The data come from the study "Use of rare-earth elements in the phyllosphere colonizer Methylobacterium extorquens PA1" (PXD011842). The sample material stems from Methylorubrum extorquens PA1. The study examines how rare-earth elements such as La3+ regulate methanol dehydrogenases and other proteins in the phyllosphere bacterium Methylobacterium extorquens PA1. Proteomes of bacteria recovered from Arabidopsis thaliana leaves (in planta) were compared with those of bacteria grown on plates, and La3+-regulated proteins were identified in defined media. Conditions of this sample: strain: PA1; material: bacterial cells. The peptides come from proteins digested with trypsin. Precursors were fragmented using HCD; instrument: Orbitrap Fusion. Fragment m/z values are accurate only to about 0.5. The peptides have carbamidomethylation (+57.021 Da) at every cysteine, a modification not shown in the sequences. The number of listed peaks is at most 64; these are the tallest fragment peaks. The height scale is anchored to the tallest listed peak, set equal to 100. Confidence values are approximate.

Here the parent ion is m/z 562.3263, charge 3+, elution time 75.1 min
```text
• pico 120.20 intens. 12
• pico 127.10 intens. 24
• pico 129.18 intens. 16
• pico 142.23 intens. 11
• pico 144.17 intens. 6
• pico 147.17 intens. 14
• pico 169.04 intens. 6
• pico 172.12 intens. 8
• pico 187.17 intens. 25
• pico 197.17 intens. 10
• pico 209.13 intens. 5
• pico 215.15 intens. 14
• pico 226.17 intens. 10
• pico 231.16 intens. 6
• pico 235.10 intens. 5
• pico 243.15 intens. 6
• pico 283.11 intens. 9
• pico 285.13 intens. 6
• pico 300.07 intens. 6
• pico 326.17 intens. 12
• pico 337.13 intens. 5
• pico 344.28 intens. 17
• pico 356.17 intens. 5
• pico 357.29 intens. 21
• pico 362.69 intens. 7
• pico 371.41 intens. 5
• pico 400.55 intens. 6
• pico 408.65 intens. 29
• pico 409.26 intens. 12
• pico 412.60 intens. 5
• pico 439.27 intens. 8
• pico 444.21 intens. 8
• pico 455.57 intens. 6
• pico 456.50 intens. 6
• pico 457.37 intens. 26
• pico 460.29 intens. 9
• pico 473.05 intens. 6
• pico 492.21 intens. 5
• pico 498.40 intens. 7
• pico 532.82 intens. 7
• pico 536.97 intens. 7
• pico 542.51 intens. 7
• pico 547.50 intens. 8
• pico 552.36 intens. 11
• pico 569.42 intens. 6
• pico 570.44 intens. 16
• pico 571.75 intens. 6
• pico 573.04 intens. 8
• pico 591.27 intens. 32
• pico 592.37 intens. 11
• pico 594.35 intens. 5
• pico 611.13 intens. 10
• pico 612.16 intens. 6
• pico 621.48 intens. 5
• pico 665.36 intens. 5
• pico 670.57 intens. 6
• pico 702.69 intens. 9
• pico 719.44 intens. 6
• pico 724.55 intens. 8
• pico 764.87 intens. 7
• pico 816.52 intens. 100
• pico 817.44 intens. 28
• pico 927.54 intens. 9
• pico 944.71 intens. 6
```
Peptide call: LTELLK[Carbamyl]QPQFSPLK (fairly high)
PTMs: carbamylation on K6 | Formula: C78H129N19O22 | Calculated mass: 1683.9560 Da | Share of listed intensity explained: 62% | Bonds covered: 11 of 13 | Measured neutral mass: 1683.957 Da | Residues whose order the peaks leave open: L1-T2, P12-L13
Interpreted peaks:
816.52,y7
591.27,y5
408.65,y7^2
817.44,y7 13C
457.37,b4
187.17,a2
357.29,y3
344.28,b3
570.44,b5
129.18,y1-H2O
147.17,y1
215.15,b2
326.17,b3-H2O
120.20,imm. F
552.36,b5-H2O
592.37,y5 13C
197.17,b2-H2O
927.54,y8-NH3
444.21,y4
724.55,b6-NH3
439.27,b4-H2O
719.44,y6
944.71,y8
473.05,y8^2
621.48,b10^2
371.41,b6^2